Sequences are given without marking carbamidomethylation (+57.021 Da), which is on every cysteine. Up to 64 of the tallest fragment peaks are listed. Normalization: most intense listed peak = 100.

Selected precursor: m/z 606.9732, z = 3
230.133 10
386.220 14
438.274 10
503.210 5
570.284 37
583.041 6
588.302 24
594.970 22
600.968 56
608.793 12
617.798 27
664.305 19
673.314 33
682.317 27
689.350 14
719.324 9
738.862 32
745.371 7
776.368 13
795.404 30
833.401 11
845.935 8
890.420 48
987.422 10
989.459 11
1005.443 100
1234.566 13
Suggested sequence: QTLLETKDGGSTW(+15.99)NPR
Match probability: 75%
Labelled peaks:
230.133 10 n/a
386.220 14 y3
438.274 10 b4-H2O
503.210 5 n/a
570.284 37 y4-H2O
583.041 6 n/a
588.302 24 y4
594.970 22 n/a
600.968 56 precursor-H2O(3+)
608.793 12 y11-H2O(2+)
617.798 27 y11(2+)
664.305 19 n/a
673.314 33 y12-H2O(2+)
682.317 27 y12(2+)
689.350 14 y5
719.324 9 n/a
738.862 32 y13(2+)
745.371 7 n/a
776.368 13 y6
795.404 30 y14(2+)
833.401 11 y7
845.935 8 y15(2+)
890.420 48 y8
987.422 10 y9-H2O
989.459 11 n/a
1005.443 100 y9
1234.566 13 y11

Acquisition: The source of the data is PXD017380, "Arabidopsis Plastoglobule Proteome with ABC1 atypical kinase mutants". The sample was sourced from Arabidopsis thaliana. Conditions of this sample: strain: Col-0; time: 2.5 weeks growth; medium: soil, 16 hour photoperiod. For digestion, trypsin was used. For these measurements the instrument was Q Exactive.